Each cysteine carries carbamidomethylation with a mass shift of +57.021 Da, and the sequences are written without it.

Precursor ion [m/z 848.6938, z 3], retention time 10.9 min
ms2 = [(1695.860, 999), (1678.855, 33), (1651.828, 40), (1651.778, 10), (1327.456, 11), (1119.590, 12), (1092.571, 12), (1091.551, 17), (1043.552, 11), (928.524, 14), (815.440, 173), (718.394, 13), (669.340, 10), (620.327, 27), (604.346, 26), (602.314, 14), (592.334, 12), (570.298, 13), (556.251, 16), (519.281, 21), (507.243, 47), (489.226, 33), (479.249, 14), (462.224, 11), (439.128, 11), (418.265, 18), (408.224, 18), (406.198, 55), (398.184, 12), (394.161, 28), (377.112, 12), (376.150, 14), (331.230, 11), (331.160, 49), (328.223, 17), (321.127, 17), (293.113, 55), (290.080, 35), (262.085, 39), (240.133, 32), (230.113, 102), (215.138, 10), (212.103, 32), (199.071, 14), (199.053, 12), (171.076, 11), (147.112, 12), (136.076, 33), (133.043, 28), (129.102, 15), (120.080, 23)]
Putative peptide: CESEEKEDGGGCYDIPNWSALK
Assignment confidence: 0.90
Molecular formula: C106H158N28O41S2
Calculated monoisotopic mass: 2543.0581 Da
Matched intensity: 20%
Cleavages seen: 10 of 21
Measured neutral mass: 2543.060 Da
Peak annotations: 129.10 (y1-18), 133.04 (a1), 136.08 (Imm-Y), 147.11 (y1), 262.09 (a2), 290.08 (b2), 331.23 (y3), 377.11 (b3), 408.22 (y7^2), 418.27 (y4), 604.35 (y5), 718.39 (y6), 815.44 (y7), 928.52 (y8), 1043.55 (y9)

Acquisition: Cell lysate digested and fractionated offline (about 48 fractions); fractions analysed by LC-MS/MS on an Orbitrap Fusion Lumos, processed with MaxQuant. The peptides result from digestion with trypsin. Data were collected on Orbitrap Fusion Lumos.